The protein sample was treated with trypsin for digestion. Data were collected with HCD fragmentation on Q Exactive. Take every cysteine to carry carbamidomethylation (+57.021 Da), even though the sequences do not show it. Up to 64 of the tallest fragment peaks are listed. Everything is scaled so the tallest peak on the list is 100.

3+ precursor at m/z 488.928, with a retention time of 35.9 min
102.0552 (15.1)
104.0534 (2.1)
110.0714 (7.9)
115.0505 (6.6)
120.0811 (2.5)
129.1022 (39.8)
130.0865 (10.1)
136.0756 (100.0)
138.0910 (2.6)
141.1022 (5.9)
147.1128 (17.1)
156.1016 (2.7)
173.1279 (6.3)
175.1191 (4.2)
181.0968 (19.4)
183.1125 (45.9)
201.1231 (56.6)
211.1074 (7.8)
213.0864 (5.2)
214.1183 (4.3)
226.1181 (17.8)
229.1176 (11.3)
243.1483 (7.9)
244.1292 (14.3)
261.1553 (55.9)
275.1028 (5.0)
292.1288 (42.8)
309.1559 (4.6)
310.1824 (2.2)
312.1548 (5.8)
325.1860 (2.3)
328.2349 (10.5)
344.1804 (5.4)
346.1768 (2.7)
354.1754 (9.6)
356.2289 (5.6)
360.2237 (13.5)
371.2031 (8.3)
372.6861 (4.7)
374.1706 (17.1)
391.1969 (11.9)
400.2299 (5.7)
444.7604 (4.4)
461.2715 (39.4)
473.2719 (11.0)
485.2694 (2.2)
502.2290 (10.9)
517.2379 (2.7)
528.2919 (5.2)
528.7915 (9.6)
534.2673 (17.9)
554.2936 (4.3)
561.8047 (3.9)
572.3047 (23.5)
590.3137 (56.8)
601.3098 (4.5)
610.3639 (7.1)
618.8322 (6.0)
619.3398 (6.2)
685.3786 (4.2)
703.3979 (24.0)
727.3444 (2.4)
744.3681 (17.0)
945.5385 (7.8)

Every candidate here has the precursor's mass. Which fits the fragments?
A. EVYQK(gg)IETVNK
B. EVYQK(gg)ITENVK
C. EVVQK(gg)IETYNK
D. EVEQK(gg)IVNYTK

Option: A; peptide: EVYQK(gg)IETVNK. Ion matches (b and y): 10 for A, 8 for B, 4 for C and 3 for D.

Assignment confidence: confident
Interpreted peaks: 136.0756 (imm. Y) | 590.3137 (y5) | 201.1231 (a2) | 261.1553 (y2) | 292.1288 (internal YQ) | 129.1022 (y1-H2O) | 461.2715 (y4) | 703.3979 (y6) | 572.3047 (y5-H2O) | 534.2673 (internal YQK(gg)) | 147.1128 (y1) | 374.1706 (b3-H2O) | 744.3681 (b5-H2O) | 102.0552 (a1) | 244.1292 (y2-NH3) | 360.2237 (y3) | 391.1969 (internal VYQ) | 229.1176 (b2) | 473.2719 (y7²⁺) | 502.2290 (b4-H2O) | 328.2349 (internal K(gg)I-CO) | 130.0865 (y1-NH3) | 528.7915 (y8-NH3²⁺) | 371.2031 (internal QK(gg)) | 211.1074 (b2-H2O) | 945.5385 (y7) | 619.3398 (y9²⁺ isotope) | 618.8322 (y9²⁺) | 356.2289 (internal K(gg)I) | 344.1804 (internal IET) | 528.2919 (y8-H2O²⁺) | 372.6861 (b5-H2O²⁺) | 214.1183 (internal VN) | 485.2694 (internal K(gg)IE)